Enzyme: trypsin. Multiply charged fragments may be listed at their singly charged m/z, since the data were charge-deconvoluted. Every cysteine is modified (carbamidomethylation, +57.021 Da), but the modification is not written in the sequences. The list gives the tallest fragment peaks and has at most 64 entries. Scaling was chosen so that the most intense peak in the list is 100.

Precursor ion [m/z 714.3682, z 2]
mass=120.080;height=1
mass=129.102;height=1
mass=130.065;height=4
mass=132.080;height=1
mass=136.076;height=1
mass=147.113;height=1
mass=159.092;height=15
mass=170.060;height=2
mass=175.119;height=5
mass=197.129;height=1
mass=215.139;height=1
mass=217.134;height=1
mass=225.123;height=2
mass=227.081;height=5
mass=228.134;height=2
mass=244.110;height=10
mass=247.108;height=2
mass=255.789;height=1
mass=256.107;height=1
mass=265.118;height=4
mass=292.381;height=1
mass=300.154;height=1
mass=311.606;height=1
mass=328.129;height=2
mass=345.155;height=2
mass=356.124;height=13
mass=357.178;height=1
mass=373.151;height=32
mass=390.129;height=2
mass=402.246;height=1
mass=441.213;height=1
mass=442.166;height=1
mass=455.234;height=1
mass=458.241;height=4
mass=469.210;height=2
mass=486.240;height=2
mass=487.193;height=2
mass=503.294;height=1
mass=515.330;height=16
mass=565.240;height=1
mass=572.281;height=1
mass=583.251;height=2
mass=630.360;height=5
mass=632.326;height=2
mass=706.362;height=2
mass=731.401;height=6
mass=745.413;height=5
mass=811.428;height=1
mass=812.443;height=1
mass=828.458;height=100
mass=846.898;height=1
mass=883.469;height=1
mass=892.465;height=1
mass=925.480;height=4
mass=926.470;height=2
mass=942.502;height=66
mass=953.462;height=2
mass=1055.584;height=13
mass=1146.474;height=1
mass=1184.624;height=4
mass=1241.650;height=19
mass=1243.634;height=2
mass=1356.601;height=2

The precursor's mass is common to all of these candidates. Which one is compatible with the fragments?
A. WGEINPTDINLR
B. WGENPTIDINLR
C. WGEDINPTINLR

WGEINPTDINLR, option A.

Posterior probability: 99%
Assigned peaks: 159.092 W immonium, 175.119 y1, 228.134 int. IN, 244.110 b2, 300.154 int. GEI, 345.155 a3, 357.178 int. EIN, 373.151 b3, 402.246 y3, 458.241 a4, 486.240 b4, 515.330 y4, 583.251 b5-NH3, 630.360 y5, 731.401 y6, 811.428 y7-NH3, 828.458 y7, 925.480 y8-NH3, 942.502 y8, 1055.584 y9, 1184.624 y10, 1241.650 y11